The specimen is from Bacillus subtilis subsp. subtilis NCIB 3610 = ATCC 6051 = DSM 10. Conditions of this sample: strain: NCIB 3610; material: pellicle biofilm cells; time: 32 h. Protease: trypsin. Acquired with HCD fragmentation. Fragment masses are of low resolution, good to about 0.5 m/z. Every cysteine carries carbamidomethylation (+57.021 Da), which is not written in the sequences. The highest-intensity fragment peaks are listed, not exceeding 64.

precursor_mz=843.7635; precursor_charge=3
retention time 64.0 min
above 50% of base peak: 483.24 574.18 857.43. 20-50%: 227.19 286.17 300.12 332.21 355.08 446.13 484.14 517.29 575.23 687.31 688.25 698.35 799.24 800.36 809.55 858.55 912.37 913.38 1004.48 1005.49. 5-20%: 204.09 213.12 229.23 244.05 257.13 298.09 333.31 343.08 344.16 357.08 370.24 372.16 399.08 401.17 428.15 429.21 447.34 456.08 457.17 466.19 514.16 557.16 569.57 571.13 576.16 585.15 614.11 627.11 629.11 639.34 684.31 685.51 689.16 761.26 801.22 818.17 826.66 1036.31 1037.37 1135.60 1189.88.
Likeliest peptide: AVDGLDLDIPEQQMFGLLGANGAGK - 0.99
PTMs: none
Chemical formula: C110H177N29O37S
Bond coverage: 17 of 24
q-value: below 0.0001
Protein match: Uncharacterized ABC transporter ATP-binding protein YhaQ (yhaQ, C0SPB4)
Residues: 16-40
Protein's organism: Bacillus subtilis
Order not fixed by the main ion series: A1-G4, E11-Q13, G22-A23, G24-K25
Matched peaks: y2 (204.09); y4 (332.21); y5 (446.13); y6 (517.29); y7 (574.18); y8 (687.31); y9 (800.36); y10 (857.43); y11 (1004.48); y12 (1135.60); y15++ (761.26); y16++ (809.55); y20++ (1037.37); b4 (343.08); b5 (456.08); b6 (571.13); b7 (684.31); b8 (799.24); b9 (912.37); y3-H2O (257.13); y7-NH3 (557.16); b3 or b6++ (286.17); y5-H2O or a5 (428.15); y10++ or y5-NH3 (429.21); y7 isotope (575.23); y9 isotope (801.22); y10 isotope (858.55); b9 isotope (913.38); y11 isotope (1005.49)